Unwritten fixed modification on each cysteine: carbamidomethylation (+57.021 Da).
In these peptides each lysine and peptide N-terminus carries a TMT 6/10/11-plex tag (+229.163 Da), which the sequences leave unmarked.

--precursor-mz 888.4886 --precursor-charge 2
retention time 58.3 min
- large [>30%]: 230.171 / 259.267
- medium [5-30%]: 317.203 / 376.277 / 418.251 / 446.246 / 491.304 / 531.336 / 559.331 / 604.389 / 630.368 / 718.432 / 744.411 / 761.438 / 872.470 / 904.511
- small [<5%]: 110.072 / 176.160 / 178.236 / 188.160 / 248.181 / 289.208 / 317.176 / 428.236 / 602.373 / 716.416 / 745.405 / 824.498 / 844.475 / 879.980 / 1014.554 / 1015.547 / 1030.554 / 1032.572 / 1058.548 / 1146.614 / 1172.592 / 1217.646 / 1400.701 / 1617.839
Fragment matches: 376.277 = y(1) | 491.304 = y(2) | 604.389 = y(3) | 718.432 = y(4) | 904.511 = y(5) | 1032.572 = y(6) | 1146.614 = y(7) | 1217.646 = y(8) | 317.203 = b(1) | 446.246 = b(2) | 559.331 = b(3) | 630.368 = b(4) | 744.411 = b(5) | 872.470 = b(6) | 1058.548 = b(7) | 1172.592 = b(8) | 1400.701 = b(10) | 1014.554 = y(6)-H2O | 1015.547 = y(6)-NH3 | 428.236 = b(2)-H2O | 289.208 = a(1) | 418.251 = a(2) | 531.336 = a(3) | 602.373 = a(4) | 716.416 = a(5) | 844.475 = a(6) | 1030.554 = a(7) | 879.980 = prec-NH3^2+ | 230.171 = tag ion
Peptide matches:
- SEIANQWNLDK (confident, 99%)
Modified residues: only the fixed ones
Elemental formula: C73[13C]8H128N18[15N]2O24
Theoretical neutral mass: 1774.9619 Da
Backbone bonds with an ion: 10 of 10
Organism: Bacillus subtilis
Order not fixed by the main ion series: none

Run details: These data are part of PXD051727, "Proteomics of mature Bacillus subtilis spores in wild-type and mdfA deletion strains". Sample organism: Bacillus subtilis PY79. Conditions of this sample: strain: PY79; material: mature spores; extract: high pH reversed-phase peptide fraction; fraction: 4. For digestion, trypsin was used. Instrument: Orbitrap Fusion.